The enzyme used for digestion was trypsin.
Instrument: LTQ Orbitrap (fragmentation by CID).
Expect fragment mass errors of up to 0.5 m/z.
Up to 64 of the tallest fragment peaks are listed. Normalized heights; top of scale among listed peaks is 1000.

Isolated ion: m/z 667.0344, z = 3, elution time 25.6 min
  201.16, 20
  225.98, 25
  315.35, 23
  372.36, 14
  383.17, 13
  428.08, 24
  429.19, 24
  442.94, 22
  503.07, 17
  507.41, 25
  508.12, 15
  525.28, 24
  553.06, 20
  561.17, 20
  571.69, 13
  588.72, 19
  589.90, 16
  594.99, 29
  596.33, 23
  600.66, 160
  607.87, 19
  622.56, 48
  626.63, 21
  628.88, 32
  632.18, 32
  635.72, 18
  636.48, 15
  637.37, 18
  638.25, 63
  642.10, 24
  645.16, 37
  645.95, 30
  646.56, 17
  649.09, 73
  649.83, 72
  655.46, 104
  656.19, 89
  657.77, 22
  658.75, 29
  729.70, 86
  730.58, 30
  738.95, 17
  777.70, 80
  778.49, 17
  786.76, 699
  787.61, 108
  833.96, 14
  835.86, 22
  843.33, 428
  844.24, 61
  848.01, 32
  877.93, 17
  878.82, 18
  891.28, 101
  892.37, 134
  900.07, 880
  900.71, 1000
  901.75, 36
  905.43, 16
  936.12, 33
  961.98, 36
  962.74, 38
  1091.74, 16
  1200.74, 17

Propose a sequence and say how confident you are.
SLNINLTTEEREQVPKK (0.99)

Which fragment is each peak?
b3 315.35
b4 428.08
y8^2+ 507.41
b5-17 525.28
y15^3+ 600.66
y10^2+ 622.56
b6 655.46
y12^2+ 729.70
y13^2+ 786.76
y14^2+ 843.33
y15-18^2+ 891.28
y15^2+ 900.07

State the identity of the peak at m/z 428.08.
It is b4 at m/z 428.08: the first 4 residues (SLNI), charge 1+.